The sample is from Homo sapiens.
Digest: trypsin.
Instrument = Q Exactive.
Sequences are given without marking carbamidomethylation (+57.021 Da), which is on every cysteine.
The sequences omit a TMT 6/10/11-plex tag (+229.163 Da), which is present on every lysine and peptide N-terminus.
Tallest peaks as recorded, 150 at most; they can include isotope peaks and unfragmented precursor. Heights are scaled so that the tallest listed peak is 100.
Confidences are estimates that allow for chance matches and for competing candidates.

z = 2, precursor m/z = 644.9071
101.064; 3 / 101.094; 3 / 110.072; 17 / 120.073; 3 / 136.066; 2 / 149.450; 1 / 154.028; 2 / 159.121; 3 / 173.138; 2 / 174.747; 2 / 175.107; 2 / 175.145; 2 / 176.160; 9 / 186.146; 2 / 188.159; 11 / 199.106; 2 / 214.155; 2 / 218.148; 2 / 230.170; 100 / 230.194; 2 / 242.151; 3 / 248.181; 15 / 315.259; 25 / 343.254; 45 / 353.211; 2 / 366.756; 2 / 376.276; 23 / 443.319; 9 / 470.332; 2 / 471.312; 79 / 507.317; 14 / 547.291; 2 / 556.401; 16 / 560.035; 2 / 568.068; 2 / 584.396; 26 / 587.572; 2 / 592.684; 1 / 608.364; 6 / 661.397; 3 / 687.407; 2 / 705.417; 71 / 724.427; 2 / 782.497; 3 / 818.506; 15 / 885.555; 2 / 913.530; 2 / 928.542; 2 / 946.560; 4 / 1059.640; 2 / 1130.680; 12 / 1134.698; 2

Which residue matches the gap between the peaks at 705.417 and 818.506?
Here the gap is 113.089, a match for leucine or isoleucine (L/I) with its residue mass of 113.084.

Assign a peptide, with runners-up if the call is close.
LQLPTMK (confidence 99%)

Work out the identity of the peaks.
y1: 376.276
y2: 507.317
y3: 608.364
y4: 705.417
y4²⁺: 353.211
y5: 818.506
y6: 946.560
b1: 343.254
b2: 471.312
b3: 584.396
b5: 782.497
b6: 913.530
y4-H2O: 687.407
y6-H2O: 928.542
a1: 315.259
a2: 443.319
a3: 556.401
internal PT: 199.106
internal QL-CO: 214.155
internal QL: 242.151
tag ion: 230.170

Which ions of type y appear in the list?
y1, y2, y3, y4, y5 and y6.

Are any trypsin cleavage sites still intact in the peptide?
None present.